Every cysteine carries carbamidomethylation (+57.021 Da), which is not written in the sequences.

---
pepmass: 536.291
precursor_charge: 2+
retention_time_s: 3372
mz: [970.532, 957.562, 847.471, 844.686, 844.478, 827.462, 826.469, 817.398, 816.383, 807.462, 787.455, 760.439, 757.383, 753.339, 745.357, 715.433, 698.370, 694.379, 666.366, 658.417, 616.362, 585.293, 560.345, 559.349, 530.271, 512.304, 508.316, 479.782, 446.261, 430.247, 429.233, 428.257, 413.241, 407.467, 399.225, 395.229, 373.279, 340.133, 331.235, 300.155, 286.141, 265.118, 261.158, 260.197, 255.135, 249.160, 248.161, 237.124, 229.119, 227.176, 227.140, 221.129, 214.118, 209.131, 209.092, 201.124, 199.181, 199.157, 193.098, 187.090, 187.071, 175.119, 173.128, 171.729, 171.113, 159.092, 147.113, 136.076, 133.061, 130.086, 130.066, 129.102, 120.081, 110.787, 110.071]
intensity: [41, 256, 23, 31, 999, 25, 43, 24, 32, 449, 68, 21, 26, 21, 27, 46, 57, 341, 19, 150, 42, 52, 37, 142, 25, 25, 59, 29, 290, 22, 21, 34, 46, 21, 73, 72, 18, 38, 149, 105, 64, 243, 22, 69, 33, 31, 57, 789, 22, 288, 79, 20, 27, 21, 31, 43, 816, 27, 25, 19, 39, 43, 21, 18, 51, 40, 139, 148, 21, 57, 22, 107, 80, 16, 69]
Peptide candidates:
* TYIGEIFTK (prob. 0.99)
PTMs: none
Molecular formula: C51H78N10O15
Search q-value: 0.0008
Neutral mass: 1070.567 Da
Specificity: one end was not made by the enzyme
Peak assignments:
- y1, 147.11
- y2, 248.16
- y3, 395.23
- y4, 508.32
- y6, 694.38
- y7, 807.46
- y8, 970.53
- b2, 265.12
- y1-18, 129.10
- y1-17, 130.09
- a2, 237.12
- int IGE, 300.16
- int IGEI, 413.24
- Imm-F, 120.08
- Imm-Y, 136.08

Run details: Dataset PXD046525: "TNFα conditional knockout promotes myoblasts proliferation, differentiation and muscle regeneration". The sample was obtained from Mus musculus. Recorded for this sample: material: primary myoblasts; genotype: floxed control (Tnf flox); time: 2 days differentiation; extract: cytoplasmic protein fraction. The proteins were cleaved with trypsin. Spectra from Orbitrap Exploris 480, fragmentation method HCD.